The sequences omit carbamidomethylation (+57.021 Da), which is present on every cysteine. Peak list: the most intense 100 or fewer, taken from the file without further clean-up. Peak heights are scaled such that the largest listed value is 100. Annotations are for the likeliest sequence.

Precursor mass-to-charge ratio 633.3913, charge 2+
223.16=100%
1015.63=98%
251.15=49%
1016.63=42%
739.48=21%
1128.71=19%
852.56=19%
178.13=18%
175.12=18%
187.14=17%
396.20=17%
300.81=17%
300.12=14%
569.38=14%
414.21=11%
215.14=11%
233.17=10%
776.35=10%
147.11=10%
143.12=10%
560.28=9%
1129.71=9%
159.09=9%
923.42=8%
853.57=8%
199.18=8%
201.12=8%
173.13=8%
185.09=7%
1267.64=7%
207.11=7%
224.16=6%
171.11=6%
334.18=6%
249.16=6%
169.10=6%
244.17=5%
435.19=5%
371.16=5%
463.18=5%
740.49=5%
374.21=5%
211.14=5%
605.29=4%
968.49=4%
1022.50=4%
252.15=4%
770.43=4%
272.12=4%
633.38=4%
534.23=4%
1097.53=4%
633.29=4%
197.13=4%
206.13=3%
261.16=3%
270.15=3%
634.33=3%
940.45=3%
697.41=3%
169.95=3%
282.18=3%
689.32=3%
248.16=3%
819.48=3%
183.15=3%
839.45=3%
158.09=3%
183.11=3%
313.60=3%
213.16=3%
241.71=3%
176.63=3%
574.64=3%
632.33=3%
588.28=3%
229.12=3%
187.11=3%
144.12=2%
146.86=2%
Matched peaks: 175.12 y1 +R, 569.38 y5, 739.48 y7 +GL, 852.56 y8 +L, 1015.63 y9 +Y, 1128.71 y10 +I, 251.15 b2 +HI, 414.21 b3 +Y, 158.09 y1-NH3, 396.20 b3-H2O, 223.16 a2, 143.12 internal LG-CO, 171.11 internal LG, 183.15 internal LP-CO, 211.14 internal LP, 282.18 internal PIA, 334.18 internal YLG, 144.12 internal LG-CO+i, 224.16 a2+i, 252.15 b2+i, 740.49 y7+i, 853.57 y8+i, 1016.63 y9+i, 1129.71 y10+i
Hits:
1. HIYLGLPIALR, 99%
Modified residues: none; Chemical formula: C61H100N16O13; Monoisotopic mass: 1264.7656 Da; Error: +1.9 ppm; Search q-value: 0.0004; Protein match: Solute carrier organic anion transporter family member 1A1 (Slco1a1, P46720); Location: 599-609; Species: Rattus norvegicus; Measured neutral mass: 1264.768 Da; Order not shown by the fragments: G5-L6, P7-L10
Another precursor seems to contribute: TLVSTVGSMVFSEGEAQR [z=3] - 215.14 b2, 374.21 y3, 560.28 y5, 689.32 y6, 776.35 y7, 923.42 y8

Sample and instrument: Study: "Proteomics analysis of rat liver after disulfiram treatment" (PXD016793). The sample derives from Rattus norvegicus. Sample conditions: strain: Sprague-Dawley; material: liver; treatment: disulfiram; dose: 100 mg/kg body weight; medium: standard diet; time: 12 weeks. The protease here was trypsin. Acquisition: HCD on Q Exactive.